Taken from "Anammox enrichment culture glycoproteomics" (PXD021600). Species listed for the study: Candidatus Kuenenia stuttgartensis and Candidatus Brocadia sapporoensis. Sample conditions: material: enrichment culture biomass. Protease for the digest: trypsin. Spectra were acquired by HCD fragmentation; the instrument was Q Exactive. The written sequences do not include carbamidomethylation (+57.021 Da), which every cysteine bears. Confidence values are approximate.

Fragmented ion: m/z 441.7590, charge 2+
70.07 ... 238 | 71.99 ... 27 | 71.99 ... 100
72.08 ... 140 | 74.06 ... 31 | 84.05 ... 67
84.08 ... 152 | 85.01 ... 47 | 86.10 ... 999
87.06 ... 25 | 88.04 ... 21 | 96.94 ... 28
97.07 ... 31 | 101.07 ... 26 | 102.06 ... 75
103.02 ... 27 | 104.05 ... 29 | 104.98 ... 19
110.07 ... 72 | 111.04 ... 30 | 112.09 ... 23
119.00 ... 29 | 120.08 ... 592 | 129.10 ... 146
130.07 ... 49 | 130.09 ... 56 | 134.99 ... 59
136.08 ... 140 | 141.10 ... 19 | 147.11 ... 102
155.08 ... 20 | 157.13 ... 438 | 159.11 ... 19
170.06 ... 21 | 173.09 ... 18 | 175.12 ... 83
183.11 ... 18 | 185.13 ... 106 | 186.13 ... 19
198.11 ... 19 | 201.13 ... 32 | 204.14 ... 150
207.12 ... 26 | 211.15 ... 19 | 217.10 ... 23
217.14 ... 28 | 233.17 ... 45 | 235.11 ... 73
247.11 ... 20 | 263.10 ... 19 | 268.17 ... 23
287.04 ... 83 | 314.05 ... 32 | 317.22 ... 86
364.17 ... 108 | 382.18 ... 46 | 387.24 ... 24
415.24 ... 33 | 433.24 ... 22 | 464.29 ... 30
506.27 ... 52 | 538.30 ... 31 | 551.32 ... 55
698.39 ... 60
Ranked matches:
1. ALFSFIGK [0.99]
Chemical formula: C44H67N9O10 | Explained intensity: 62% | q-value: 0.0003 | Measured neutral mass: 881.503 Da
Fragment annotation:
y1 147.11
y2 204.14
y3 317.22
y4 464.29
y5 551.32
y6 698.39
b2 185.13
y1-18 129.10
y1-17 130.09
y2-18 186.13
a2 157.13
parent-17^2+ 433.24
int. FS-28 207.12
int. FS-18 217.10
int. FS 235.11
int. FSF-18 364.17
int. FSF 382.18
imm(K-17) 84.08
imm(L/I) 86.10
imm(F) 120.08